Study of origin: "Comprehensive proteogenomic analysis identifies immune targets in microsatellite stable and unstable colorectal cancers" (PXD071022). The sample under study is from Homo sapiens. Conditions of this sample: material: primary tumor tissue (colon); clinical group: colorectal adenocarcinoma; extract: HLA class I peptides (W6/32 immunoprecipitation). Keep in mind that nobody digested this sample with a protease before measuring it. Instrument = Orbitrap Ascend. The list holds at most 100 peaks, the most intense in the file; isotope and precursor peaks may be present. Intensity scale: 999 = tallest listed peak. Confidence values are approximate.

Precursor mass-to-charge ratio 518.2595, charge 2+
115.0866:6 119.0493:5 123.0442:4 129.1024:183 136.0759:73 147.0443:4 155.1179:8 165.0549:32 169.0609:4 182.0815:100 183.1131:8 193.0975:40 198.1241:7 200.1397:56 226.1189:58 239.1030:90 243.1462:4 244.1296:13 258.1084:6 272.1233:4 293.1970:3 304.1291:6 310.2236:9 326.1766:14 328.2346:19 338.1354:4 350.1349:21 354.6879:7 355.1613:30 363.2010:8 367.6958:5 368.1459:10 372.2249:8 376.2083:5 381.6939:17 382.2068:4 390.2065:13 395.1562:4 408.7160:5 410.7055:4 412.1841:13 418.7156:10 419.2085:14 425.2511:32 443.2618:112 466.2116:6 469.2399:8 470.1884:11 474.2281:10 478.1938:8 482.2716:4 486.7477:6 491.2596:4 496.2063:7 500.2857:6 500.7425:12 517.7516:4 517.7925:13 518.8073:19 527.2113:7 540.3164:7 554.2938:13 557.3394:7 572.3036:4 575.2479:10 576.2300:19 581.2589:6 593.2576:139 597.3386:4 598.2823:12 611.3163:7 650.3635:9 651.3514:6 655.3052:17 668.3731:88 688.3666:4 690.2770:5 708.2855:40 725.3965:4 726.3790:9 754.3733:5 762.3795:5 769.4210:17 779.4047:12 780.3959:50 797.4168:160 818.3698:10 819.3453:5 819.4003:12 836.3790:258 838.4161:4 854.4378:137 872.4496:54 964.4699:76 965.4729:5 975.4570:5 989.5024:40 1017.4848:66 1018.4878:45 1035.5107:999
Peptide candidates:
  AKKDPQEGY	very strong, 99%
PTMs: none | Elemental formula: C45H70N12O16 | Precursor mass error: +1.1 ppm | Share of listed intensity explained: 79% | Bonds covered: 8 of 8 | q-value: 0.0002 | Taxon: Homo sapiens | Order taken from the database: none
Ion assignments:
y1	182.08
y2	239.10
y3	368.15
y4	496.21
y5	593.26
y6	708.29
y7	836.38
y8	964.47
b2	200.14
b3	328.23
b4	443.26
b5	540.32
b6	668.37
b7	797.42
b8	854.44
y3-18	350.13
y4-18	478.19
y5-18	575.25
y5-17	576.23
y6-18	690.28
y7-18	818.37
y7-17	819.35
y8-17(2+)	474.23
b2-17	183.11
b3-18	310.22
b4-18	425.25
b6-18	650.36
b6-17	651.35
b6-17(2+)	326.18
b7-18	779.40
b7-17	780.40
b7-18(2+)	390.21
b8-18(2+)	418.72
b8-17(2+)	419.21
a7	769.42
parent	1035.51
internal PQ-28	198.12
internal PQ	226.12
internal KD	244.13
internal QE	258.11
internal PQE	355.16
internal KKD	372.22
internal PQEG	412.18
internal KDPQ	469.24
internal DPQE	470.19
imm. Y	136.08
y8 isotope	965.47